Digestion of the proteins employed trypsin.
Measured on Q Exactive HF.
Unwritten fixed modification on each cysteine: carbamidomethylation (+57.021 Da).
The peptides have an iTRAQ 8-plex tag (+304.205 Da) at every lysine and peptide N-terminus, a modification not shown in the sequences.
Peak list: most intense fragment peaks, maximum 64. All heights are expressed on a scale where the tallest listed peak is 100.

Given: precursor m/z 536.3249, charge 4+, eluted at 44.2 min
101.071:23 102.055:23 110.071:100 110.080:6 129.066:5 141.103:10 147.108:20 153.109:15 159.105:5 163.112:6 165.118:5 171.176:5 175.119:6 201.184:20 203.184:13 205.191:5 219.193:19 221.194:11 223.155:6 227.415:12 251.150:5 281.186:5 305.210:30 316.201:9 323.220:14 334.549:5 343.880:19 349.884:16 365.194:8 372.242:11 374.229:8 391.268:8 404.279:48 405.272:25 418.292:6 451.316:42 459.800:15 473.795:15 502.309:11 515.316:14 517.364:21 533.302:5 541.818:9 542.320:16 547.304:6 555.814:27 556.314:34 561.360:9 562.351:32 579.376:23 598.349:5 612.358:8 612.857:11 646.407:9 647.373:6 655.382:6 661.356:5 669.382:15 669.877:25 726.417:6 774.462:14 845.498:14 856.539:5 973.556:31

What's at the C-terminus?
It is lysine (K).

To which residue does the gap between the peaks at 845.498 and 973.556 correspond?
The spacing comes out at 128.058. That corresponds to glutamine (Q), residue mass 128.059.

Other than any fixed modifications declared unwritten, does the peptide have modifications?
No modifications to list.

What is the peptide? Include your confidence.
VIEQAQHINLLQK 99%

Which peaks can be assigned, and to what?
y1 +K (451.316) | y2 +Q (579.376) | b1 +V (404.279) | b2 +I (517.364) | b3 +E (646.407) | b4 +Q (774.462) | b5 +A (845.498) | b6 +Q (973.556) | b7^2 +H (555.814) | b8^2 +I (612.358) | b9^2 +N (669.382) | y2-NH3 (562.351) | b7-NH3^2 (547.304) | HI-CO internal (223.155) | HI internal (251.150) | HIN internal (365.194) | imm Q (101.071) | imm E (102.055) | imm H (110.071) | whole tag (305.210) | b7^2 13C (556.314) | b8^2 13C (612.857)

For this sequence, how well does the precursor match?
The theoretical value, m/z 536.3268, yields a relative error of -3.6 ppm.

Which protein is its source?
Fibrinogen alpha chain (A0A8C2RG60), residues 180 to 192; number of other genes with the same peptide: 2.